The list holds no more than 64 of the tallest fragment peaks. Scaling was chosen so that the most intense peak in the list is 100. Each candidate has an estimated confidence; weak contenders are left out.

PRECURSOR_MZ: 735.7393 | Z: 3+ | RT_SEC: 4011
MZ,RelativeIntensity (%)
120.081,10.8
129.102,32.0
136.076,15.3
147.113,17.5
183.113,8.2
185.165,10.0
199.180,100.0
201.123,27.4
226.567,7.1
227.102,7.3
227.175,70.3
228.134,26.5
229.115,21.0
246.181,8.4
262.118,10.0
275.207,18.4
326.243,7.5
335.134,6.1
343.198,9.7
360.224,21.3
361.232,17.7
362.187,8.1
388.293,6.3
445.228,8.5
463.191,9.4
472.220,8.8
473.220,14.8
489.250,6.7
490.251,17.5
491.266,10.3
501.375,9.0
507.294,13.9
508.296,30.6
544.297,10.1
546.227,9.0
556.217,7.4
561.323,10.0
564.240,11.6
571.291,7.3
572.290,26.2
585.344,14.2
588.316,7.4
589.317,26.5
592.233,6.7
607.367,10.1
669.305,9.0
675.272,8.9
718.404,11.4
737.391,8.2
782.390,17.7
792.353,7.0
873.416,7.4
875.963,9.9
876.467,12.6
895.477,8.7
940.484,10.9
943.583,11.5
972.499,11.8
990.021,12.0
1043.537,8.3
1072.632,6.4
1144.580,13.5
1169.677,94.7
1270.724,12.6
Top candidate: IIVEGAN[Ammonia-loss]GPTTPEAEEILIKK
Chance of being right: 65%
Alternative assignments: none
Observed mass: 2204.196 Da
Assignments: 147.113 -> y_1 | 275.207 -> y_2 | 388.293 -> y_3 | 501.375 -> y_4 | 943.583 -> y_8 | 1072.632 -> y_9 | 1169.677 -> y_10 | 585.344 -> y_10++ | 1270.724 -> y_11 | 875.963 -> y_17++ | 940.484 -> y_18++ | 990.021 -> y_19++ | 227.175 -> b_2 | 326.243 -> b_3 | 129.102 -> y_1-H2O | 199.180 -> a_2 | 669.305 -> internal PEAEEI | 876.467 -> y_17++ isotope

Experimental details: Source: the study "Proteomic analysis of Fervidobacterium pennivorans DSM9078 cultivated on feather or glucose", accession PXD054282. The sample was sourced from Fervidobacterium pennivorans DSM 9078. Experimental condition: strain: DSM 9078; genome: CP003260. Digestion of the proteins employed trypsin. Instrument: Orbitrap Exploris 480.